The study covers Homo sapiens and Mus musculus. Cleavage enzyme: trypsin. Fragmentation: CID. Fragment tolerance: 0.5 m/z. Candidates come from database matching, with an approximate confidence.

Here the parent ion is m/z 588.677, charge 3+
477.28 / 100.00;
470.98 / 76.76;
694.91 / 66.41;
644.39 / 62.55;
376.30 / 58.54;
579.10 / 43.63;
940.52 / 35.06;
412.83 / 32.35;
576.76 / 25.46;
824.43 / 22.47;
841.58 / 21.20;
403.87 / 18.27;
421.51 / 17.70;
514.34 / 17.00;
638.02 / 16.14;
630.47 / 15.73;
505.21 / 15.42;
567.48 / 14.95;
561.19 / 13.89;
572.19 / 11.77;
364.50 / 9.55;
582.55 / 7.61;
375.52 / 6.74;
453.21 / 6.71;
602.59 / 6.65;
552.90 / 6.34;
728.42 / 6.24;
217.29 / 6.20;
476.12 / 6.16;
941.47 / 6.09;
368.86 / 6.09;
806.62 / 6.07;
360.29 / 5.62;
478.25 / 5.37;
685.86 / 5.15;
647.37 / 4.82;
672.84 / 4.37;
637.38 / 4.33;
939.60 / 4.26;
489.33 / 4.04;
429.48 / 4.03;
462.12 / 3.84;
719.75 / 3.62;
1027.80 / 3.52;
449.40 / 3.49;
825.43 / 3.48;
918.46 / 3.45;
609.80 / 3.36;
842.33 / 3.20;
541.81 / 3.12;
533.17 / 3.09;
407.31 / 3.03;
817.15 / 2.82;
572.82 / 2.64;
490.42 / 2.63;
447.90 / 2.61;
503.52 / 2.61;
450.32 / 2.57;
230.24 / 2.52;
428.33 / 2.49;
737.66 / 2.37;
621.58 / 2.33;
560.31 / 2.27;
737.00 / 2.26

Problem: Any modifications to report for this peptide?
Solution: Yes, this peptide has a TMT 6/10/11-plex tag on the N-terminus, carbamidomethylation on C4, oxidation on M8 and a TMT 6/10/11-plex tag on K11.

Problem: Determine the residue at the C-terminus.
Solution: Lysine, K.

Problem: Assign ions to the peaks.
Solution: 376.30 [y1+] | 403.87 [y5-H2O++] | 412.83 [y5++] | 421.51 [b5++] | 470.98 [b6++] | 477.28 [y2+] | 478.25 [y2+ 13C] | 505.21 [b7-H2O++] | 514.34 [b7++] | 579.10 [b8-H2O++] | 644.39 [b9++] | 647.37 [y9++] | 694.91 [b10++] | 728.42 [b4+] | 824.43 [y5+] | 825.43 [y5+ 13C] | 841.58 [b5+] | 940.52 [b6+] | 941.47 [b6+ 13C]

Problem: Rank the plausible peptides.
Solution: (tmt)-QIPC(cam)IVSM(ox)LTK(tmt)
Probability correct: 0.99

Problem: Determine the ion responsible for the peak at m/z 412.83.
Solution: m/z: 412.83 | Ion: y5++ | Description: the last 5 residues (SMLTK), charge 2+

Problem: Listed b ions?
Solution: b4, b5, b6, b7, b9 and b10.

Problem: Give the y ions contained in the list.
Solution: y1, y2, y5 and y9.